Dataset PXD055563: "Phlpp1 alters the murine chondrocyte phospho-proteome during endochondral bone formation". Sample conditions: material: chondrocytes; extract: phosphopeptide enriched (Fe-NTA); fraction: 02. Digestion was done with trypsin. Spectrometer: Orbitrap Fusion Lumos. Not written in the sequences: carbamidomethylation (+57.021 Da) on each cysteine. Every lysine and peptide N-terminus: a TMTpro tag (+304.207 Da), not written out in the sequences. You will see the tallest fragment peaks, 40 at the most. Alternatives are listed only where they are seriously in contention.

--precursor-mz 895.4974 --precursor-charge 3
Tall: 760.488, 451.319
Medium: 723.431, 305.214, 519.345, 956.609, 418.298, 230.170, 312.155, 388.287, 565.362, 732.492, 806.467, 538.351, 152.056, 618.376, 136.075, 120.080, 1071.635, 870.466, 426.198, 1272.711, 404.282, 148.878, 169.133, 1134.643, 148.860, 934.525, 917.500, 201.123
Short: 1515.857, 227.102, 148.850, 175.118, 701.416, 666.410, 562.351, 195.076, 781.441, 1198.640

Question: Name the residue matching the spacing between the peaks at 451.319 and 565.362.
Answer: Here the gap is 114.043, a match for asparagine (N) with its residue mass of 114.043.

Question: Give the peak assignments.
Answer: 201.123 -> internal IS, 305.214 -> whole tag, 312.155 -> internal PVD, 418.298 -> b1+, 426.198 -> internal PVDN, 451.319 -> y1+, 519.345 -> b2+, 565.362 -> y2+, 666.410 -> y3+, 723.431 -> y4+, 732.492 -> a4+, 760.488 -> b4+, 806.467 -> y5-CH4SO+, 870.466 -> y5+, 934.525 -> y6-CH4SO+, 956.609 -> b6+, 1071.635 -> b7+, 1134.643 -> y8-CH4SO+, 1198.640 -> y8+, 1272.711 -> b9+

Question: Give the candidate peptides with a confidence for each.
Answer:
- LTLQPVDNSTISLQM(+15.99)GTNK - 0.99